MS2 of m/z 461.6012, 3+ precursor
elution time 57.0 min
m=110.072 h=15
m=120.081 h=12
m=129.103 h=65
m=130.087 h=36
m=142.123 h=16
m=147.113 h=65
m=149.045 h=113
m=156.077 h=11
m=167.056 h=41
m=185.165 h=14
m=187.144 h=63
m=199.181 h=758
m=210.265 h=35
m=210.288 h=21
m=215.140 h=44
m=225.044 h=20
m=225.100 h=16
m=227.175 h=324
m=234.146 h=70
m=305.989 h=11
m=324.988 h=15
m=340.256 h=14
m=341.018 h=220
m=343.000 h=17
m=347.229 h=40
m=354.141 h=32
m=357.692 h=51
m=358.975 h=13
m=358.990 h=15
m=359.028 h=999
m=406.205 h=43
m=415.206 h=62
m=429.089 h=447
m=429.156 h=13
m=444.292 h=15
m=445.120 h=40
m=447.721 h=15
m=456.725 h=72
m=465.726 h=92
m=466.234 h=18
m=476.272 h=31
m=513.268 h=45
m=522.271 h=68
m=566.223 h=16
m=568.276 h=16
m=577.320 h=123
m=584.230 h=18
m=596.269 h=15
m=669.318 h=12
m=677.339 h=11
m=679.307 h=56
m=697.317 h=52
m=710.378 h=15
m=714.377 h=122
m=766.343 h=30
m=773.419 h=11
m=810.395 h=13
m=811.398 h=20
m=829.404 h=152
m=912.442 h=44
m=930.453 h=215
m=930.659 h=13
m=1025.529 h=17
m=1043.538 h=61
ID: LLILTN(+0.98)HTEISK
Est. probability: 0.99
Modified residues: deamidation on N6
Calculated mass: 1381.7817 Da
Mass error: +0.1 ppm
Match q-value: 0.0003
Precursor neutral mass: 1381.782 Da
Order not fixed by the main ion series: none
Matched peaks: imm H 110.072, y(1)-H2O 129.103, y(1)-NH3 130.087, y(1) 147.113, internal LT-CO 187.144, a(2) 199.181, internal LT 215.140, b(2) 227.175, y(2) 234.146, b(3) 340.256, y(3) 347.229, internal TN(+0.98)H 354.141, y(6) 2+ 357.692, y(7)-H2O 2+ 406.205, y(7) 2+ 415.206, y(8)-H2O 2+ 456.725, y(8) 2+ 465.726, y(4) 476.272, y(9)-H2O 2+ 513.268, y(9) 2+ 522.271, y(5) 577.320, y(6) 714.377, y(7)-H2O 811.398, y(7) 829.404, y(8)-H2O 912.442, y(8) 930.453, y(9)-H2O 1025.529, y(9) 1043.538

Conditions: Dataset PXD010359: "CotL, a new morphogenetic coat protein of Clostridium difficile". Sample species: Clostridioides difficile 630. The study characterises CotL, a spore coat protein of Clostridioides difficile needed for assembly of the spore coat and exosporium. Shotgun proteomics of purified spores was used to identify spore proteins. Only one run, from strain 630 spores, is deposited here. Recorded for this sample: strain: 630; material: spores; extract: total spore proteins, urea 8 M. For digestion, trypsin was used. Spectra from Q Exactive HF, fragmentation method HCD.